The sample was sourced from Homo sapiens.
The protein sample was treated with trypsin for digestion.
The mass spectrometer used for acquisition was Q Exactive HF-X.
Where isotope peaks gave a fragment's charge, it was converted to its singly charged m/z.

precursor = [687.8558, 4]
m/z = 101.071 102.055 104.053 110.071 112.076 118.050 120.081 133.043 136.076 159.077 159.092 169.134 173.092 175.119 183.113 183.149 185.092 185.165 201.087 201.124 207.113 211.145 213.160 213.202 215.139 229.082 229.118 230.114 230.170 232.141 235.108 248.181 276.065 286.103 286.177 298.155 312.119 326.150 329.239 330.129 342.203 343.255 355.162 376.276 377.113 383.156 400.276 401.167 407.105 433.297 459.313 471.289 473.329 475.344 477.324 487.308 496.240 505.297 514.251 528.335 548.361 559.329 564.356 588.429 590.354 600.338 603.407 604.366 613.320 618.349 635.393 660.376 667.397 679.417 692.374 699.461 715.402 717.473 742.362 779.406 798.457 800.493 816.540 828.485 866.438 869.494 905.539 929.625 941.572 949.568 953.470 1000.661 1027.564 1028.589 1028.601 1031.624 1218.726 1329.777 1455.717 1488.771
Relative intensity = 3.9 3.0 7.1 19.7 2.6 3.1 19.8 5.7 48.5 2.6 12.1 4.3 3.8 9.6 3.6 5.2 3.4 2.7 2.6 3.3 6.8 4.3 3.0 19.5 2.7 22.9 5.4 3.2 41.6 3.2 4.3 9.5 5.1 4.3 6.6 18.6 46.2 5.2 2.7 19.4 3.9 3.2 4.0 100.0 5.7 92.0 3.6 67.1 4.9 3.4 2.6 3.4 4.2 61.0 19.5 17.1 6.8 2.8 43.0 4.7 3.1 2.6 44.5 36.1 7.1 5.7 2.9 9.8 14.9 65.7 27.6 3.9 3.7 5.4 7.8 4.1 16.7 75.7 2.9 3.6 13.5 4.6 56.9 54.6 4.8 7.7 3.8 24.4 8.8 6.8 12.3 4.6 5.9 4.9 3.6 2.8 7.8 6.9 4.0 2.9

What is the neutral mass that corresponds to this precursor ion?
2747.394 Da [(m/z − 1.00728) × 4].

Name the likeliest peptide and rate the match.
- (+229.16)-VASMPLISSTC(+57.02)DMVSAAYASTK(+229.16), secure, 99%

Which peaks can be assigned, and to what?
y1 at 376.276, b4 at 618.349, b6 at 828.485, immonium Y at 136.076, y3 at 564.356, whole tag at 230.170, y4 at 635.393, y2 at 477.324, b3 at 487.308, b5 at 715.402, y5 at 798.457, b7 at 941.572, y6 at 869.494, immonium M at 104.053, a4 at 590.354, y8 at 1027.564, immonium C(cam) at 133.043, b4-H2O at 600.338, internal TC(+57.02)D at 377.113, internal C(+57.02)DM at 407.105, a6 at 800.493, b2 at 400.276, b8 at 1028.601, internal SAA at 230.114, b1 at 329.239, a3 at 459.313

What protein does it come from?
Perilipin-3 (PLIN3, O60664), residues 29 to 50.

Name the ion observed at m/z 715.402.
Peak m/z 715.402 -> b5: the first 5 residues (VASMP), charge 1+.